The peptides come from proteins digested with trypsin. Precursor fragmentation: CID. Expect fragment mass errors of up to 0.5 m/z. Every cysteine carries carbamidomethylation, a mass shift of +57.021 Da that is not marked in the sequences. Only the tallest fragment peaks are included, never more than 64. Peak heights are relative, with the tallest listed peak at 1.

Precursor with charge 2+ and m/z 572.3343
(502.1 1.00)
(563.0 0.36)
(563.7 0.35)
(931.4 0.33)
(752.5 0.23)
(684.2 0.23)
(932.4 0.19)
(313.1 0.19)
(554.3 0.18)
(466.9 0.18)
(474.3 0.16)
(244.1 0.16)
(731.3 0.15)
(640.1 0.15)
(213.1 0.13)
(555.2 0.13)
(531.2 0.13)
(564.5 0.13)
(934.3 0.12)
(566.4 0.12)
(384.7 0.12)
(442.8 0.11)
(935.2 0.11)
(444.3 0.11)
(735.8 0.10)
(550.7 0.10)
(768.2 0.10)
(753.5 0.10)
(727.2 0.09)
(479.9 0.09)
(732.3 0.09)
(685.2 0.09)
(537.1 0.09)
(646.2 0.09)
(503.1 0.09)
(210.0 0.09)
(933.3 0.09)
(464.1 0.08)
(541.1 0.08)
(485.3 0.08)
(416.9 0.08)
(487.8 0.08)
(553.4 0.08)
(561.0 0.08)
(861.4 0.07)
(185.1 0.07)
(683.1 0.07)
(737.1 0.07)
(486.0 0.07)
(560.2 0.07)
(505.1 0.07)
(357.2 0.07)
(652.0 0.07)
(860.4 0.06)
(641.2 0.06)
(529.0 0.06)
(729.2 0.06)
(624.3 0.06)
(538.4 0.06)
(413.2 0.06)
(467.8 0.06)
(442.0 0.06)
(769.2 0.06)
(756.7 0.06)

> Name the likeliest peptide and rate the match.
VLAETVSSLPK
Confidence: 99%

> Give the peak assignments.
185.1 is a2, 213.1 is b2, 244.1 is y2, 357.2 is y3, 413.2 is b4, 444.3 is y4, 531.2 is y5, 563.0 is p-H2O 2+, 731.3 is y7, 732.3 is y7 iso1, 860.4 is y8, 931.4 is y9, 932.4 is y9 iso1

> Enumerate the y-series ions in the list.
y2, y3, y4, y5, y7, y8 and y9.